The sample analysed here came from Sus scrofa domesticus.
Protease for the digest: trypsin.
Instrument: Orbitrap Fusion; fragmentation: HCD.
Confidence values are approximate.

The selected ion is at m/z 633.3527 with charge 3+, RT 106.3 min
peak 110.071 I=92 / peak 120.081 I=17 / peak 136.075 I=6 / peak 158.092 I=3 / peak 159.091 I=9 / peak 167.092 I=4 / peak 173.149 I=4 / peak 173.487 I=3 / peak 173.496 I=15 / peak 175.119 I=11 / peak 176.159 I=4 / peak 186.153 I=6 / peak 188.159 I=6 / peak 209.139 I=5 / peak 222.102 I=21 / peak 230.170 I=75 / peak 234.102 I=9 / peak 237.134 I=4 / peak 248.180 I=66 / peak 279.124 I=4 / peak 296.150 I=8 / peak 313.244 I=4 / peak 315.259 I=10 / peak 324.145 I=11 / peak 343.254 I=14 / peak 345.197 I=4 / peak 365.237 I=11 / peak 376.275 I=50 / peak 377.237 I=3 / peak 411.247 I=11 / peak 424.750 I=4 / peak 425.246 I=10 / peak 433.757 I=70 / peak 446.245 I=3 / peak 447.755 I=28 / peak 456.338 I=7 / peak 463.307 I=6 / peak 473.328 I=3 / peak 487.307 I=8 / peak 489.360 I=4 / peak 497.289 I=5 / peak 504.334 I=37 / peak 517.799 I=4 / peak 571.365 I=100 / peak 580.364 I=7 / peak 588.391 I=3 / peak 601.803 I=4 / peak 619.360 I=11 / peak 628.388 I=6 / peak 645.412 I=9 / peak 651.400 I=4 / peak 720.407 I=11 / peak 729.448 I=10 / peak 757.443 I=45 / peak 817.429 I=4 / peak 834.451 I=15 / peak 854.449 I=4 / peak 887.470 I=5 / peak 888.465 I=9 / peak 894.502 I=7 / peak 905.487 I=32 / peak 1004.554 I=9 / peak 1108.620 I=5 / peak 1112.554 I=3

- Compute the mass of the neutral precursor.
  That works out to 1897.036 Da: (m/z − 1.00728) × 3.

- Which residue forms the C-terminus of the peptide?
  Lysine (K)

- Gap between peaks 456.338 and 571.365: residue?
  Taking the difference yields 115.027, in agreement with aspartate (D), residue mass 115.027.

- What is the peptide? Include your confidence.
  * [+229.1629]-ILDWHVANTDQK[+229.1629]: strong, 90%

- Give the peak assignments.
  b3 571.365 | imm H 110.071 | whole tag 230.170 | y1 376.275 | b4 757.443 | y2 504.334 | y6 905.487 | b5 2+ 447.755 | y5 834.451 | b1 343.254 | internal WH 324.145 | y4 720.407 | y3 619.360 | a4 729.448 | a1 315.259 | y7 1004.554 | imm W 159.091 | y6-NH3 888.465 | y2-NH3 487.307 | internal WH-CO 296.150 | b5 894.502 | b2 456.338 | internal HV-CO 209.139 | y6-H2O 887.470 | b6 2+ 497.289 | internal HV 237.134 | y5-NH3 817.429

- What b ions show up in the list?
  b1, b2, b3, b4, b5 and b6.